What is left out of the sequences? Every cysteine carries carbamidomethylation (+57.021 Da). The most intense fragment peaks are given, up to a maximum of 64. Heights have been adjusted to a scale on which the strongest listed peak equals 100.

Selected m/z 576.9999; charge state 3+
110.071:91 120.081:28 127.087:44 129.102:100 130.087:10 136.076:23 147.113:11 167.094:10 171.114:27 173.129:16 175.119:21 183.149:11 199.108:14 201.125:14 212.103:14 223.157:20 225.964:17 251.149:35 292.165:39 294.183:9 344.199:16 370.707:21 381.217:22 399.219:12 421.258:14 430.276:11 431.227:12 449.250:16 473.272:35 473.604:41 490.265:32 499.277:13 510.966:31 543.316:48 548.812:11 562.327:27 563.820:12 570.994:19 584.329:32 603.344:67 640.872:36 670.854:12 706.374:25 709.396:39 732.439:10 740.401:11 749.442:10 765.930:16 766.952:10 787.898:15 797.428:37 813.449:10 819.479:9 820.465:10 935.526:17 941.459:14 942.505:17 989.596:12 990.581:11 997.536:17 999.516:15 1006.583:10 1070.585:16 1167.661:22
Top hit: TPLHLAVSLGHLESVR
How sure: near certain
Modified residues: none
Elemental formula: C77H129N23O22
Theoretical neutral mass: 1727.9683 Da
Mass error: +5.6 ppm
Matched intensity: 62%
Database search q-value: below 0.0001
Neutral mass: 1727.978 Da
Fragment annotation:
  110.07 imm H
  171.11 a2
  173.13 internal-SL-CO
  175.12 y1
  199.11 b2
  201.13 internal-SL
  223.16 internal-LH-CO
  251.15 internal-LH
  294.18 b3-H2O
  344.20 y3-NH3
  370.71 y6++
  399.22 y7++
  421.26 a4
  449.25 b4
  473.27 y13+++
  473.60 y13+++ iso1
  490.27 y4
  499.28 y9++
  510.97 y14+++
  543.32 y15+++
  548.81 y10++
  562.33 b5
  563.82 b11++
  570.99 parent-H2O+++
  584.33 y11++
  603.34 y5
  640.87 y12++
  709.40 y13++
  732.44 b7
  740.40 y6
  765.93 y14++
  797.43 y7
  819.48 b8
  989.60 b10
  997.54 y9
  1167.66 y11

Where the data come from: The biological source of the sample is Scophthalmus maximus. Protease used: trypsin. Precursors were fragmented using HCD; instrument: Q Exactive HF.